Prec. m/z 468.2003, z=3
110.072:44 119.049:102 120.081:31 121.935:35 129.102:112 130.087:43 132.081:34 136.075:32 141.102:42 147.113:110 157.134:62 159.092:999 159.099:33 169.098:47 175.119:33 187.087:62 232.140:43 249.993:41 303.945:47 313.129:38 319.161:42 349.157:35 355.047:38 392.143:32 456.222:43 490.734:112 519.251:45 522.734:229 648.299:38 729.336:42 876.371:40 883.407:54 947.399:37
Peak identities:
y1 +K: 147.113
y3 +GD: 319.161
y4 +H: 456.222
y6 +C[Carbamidomethyl]I: 729.336
y7 +M[Oxidation]: 876.371
y8 +A: 947.399
y9(2+) +P: 522.734
y1-H2O: 129.102
y1-NH3: 130.087
y8-CH4SO: 883.407
y9-CH4SO(2+): 490.734
int PA-CO: 141.102
int PA: 169.098
Imm-H: 110.072
Imm-W: 159.092
Interpretation: DGWPAM[Oxidation]C[Carbamidomethyl]IHGDK (99%)
Mods: oxidation on M6 and carbamidomethylation on C7
Chemical formula: C59H87N17O19S2
Precursor error: -1.1 ppm
Cleavages seen: 7 of 11
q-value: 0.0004
From protein: Probable ATP-dependent RNA helicase DDX17 (Ddx17, Q501J6)
Protein's organism: Mus musculus
Order taken from the database: D1-W3, C7-I8, G10-D11

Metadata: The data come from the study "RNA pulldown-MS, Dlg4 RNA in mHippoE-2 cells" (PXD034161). Sample: Mus musculus. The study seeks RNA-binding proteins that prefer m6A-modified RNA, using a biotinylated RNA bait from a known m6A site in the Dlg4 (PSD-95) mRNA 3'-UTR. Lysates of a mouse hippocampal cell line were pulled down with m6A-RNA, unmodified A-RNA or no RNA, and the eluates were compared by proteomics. Sample details: strain: mHippoE-2; material: hippocampal cell line lysate; extract: RNA pulldown, streptavidin-agarose, biotin elution. The digest was prepared with trypsin. The experiment used Q Exactive HF as its mass spectrometer.